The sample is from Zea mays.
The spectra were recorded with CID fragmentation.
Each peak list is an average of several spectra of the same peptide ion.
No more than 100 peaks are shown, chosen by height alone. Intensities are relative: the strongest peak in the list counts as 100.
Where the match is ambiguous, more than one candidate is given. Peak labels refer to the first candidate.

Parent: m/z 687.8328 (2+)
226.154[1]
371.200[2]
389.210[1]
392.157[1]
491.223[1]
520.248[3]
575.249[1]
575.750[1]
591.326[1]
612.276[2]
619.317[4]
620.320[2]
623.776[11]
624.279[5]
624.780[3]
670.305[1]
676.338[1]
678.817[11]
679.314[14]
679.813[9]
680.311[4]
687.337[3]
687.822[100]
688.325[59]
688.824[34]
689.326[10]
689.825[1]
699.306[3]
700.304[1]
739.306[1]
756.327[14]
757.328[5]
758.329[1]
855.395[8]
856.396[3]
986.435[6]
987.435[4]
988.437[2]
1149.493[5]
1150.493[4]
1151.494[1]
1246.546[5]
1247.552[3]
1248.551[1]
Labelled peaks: y_5 612.28, y_6 699.31, y_7 756.33, y_8 855.40, y_9 986.44, y_10 1149.49, y_10++ 575.25, y_11 1246.55, y_11++ 623.78, b_2 226.15, b_3 389.21, b_4 520.25, b_5 619.32, b_6 676.34, y_7-NH3 739.31, b_3-H2O 371.20, a_5 591.33, p-H2O++ 678.82, p-NH3++ 679.31, p++ 687.82, int(PYM) 392.16, int(PYMV) 491.22, y_10++ isotope 575.75, b_5 isotope 620.32, y_11++ isotope 624.28, y_11++ 2nd isotope 624.78, p-NH3++ isotope 679.81, p-NH3++ 2nd isotope 680.31, p++ isotope 688.33, p++ 2nd isotope 688.82, p++ 3rd isotope 689.33, y_6 isotope 700.30, y_7 isotope 757.33, y_7 2nd isotope 758.33, y_8 isotope 856.40, y_9 isotope 987.44, y_9 2nd isotope 988.44, y_10 isotope 1150.49, y_10 2nd isotope 1151.49, y_11 isotope 1247.55, y_11 2nd isotope 1248.55
Ranked matches:
* KPYMVGSGNHER (secure)
PTMs: none
Share of listed intensity explained: 99%
Cleavages seen: 7 of 11
Order taken from the database: G8-R12